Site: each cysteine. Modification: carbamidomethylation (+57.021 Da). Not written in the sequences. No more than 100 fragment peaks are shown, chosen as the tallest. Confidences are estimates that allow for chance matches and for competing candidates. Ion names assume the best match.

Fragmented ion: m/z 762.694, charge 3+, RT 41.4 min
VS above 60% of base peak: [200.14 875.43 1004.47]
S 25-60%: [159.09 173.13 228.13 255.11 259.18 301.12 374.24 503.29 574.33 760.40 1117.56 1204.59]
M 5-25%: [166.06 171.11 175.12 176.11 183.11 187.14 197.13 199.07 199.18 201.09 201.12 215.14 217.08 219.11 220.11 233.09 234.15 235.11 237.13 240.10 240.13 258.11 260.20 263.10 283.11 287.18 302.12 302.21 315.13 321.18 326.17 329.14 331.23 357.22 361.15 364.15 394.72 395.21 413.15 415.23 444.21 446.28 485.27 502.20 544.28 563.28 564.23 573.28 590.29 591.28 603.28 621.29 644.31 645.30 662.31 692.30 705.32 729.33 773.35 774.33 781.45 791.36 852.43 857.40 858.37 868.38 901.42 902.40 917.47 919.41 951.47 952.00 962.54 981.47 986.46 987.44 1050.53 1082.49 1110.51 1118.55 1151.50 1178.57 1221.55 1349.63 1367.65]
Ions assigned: 159.09 -> immonium W, 173.13 -> SI-CO internal, 183.11 -> SI-H2O internal, 187.14 -> LT-CO internal, 197.13 -> LT-H2O internal, 199.07 -> TD-H2O internal, 200.14 -> a(2), 201.09 -> AE internal, 201.12 -> SI internal, 215.14 -> LT internal, 217.08 -> TD internal, 219.11 -> FA internal, 228.13 -> b(2), 235.11 -> DF-CO internal, 240.10 -> EQ-H2O internal, 258.11 -> EQ internal, 260.20 -> y(2), 263.10 -> DF internal, 315.13 -> AEN internal, 329.14 -> AEQ internal, 357.22 -> y(3)-NH3, 364.15 -> TDF internal, 374.24 -> y(3), 444.21 -> b(4), 485.27 -> y(4)-H2O, 502.20 -> EDWA internal, 503.29 -> y(4), 563.28 -> a(5), 573.28 -> b(5)-H2O, 574.33 -> y(5), 591.28 -> b(5), 644.31 -> b(6)-H2O, 645.30 -> b(6)-NH3, 662.31 -> b(6), 760.40 -> y(6), 773.35 -> b(7)-H2O, 774.33 -> b(7)-NH3, 791.36 -> b(7), 857.40 -> y(7)-H2O, 875.43 -> y(7), 901.42 -> b(8)-H2O, 902.40 -> b(8)-NH3, 919.41 -> b(8), 986.46 -> y(8)-H2O, 987.44 -> y(8)-NH3, 1004.47 -> y(8), 1082.49 -> b(9), 1117.56 -> y(9), 1151.50 -> b(10)-H2O, 1204.59 -> y(10), 1349.63 -> y(11)-H2O, 1367.65 -> y(11)
Candidate: NLTDFAEQYSIEDWAENLK
Confidence: 0.99
Chemical formula: C102H148N24O36; Theoretical neutral mass: 2285.0488 Da; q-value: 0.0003; Observed mass: 2285.060 Da

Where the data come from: Derived from Ursus arctos arctos. The enzyme used for digestion was trypsin. Precursors were fragmented using HCD; instrument: Q Exactive HF.